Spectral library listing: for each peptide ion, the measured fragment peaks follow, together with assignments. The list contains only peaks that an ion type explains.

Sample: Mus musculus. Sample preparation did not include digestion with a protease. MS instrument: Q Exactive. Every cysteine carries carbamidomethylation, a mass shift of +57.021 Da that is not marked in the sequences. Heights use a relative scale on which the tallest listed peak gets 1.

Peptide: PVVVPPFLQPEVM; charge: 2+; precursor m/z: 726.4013
• (1057.539, 0.22) y9
• (977.580, 0.89) b9
• (960.482, 0.03) y8
• (849.521, 0.31) b8
• (736.441, 0.45) b7
• (585.267, 0.06) y5-H2O
• (583.323, 0.76) PPFLQ internal
• (492.317, 0.07) b5
• (486.271, 0.03) PFLQ internal
• (475.221, 0.65) y4
• (455.264, 0.25) PPFL internal
• (395.265, 0.29) b4
• (367.271, 0.12) a4
• (355.160, 0.04) QPE internal
• (342.179, 0.13) PPF internal
• (326.171, 0.54) PEV internal
• (296.197, 0.55) b3
• (249.126, 0.27) y2
• (242.150, 0.08) LQ internal
• (229.117, 0.05) EV internal
• (227.102, 1.00) PE internal
• (226.119, 0.03) QP internal
• (201.122, 0.07) EV-CO internal
• (199.107, 0.23) PE-CO internal
• (197.128, 0.31) b2
• (195.113, 0.03) PP internal
• (169.133, 0.14) a2
• (150.058, 0.16) y1
• (120.081, 0.36) Imm-F
• (102.056, 0.07) Imm-E
• (101.071, 0.09) Imm-Q
Conf.: 0.99